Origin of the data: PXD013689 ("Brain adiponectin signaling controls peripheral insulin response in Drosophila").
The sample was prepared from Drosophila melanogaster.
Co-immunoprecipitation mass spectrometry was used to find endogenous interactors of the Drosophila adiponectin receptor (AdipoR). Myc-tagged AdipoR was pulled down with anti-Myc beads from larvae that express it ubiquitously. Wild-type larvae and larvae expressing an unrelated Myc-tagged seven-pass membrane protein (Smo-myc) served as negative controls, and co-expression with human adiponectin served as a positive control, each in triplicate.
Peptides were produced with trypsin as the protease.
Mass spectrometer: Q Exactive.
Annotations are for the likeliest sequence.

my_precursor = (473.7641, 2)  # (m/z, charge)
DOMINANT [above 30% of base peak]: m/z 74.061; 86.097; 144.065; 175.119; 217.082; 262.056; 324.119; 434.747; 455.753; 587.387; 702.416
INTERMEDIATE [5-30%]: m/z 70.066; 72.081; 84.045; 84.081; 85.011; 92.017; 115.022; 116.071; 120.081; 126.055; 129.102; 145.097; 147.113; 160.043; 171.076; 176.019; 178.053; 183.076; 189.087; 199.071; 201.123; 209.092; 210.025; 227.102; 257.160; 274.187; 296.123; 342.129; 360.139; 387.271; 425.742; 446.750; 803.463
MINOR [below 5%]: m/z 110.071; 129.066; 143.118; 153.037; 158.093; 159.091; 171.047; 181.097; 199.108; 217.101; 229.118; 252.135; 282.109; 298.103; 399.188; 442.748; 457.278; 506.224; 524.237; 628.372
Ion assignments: y1 = 175.12; y2 = 274.19; y3 = 387.27; y5 = 587.39; y6 = 702.42; y7 = 803.46; b1 = 144.07; b3 = 360.14; y1-NH3 = 158.09; y2-NH3 = 257.16; y4-NH3 = 457.28; b2-H2O = 227.10; b3-H2O = 342.13; a1 = 116.07; internal TD-CO = 189.09; internal TD-H2O = 199.07; internal IS = 201.12; internal TD = 217.08; internal DI = 229.12; V immonium = 72.08; T immonium = 74.06; L/I immonium = 86.10
Proposed peptides:
* (ac)-TTDISIVR (0.99)
Modifications: acetylation on the N-terminus
Matched intensity: 60%
Protein: Spectrin beta chain (beta-Spec, Q00963)
Organism: Drosophila melanogaster
Neutral mass: 945.514 Da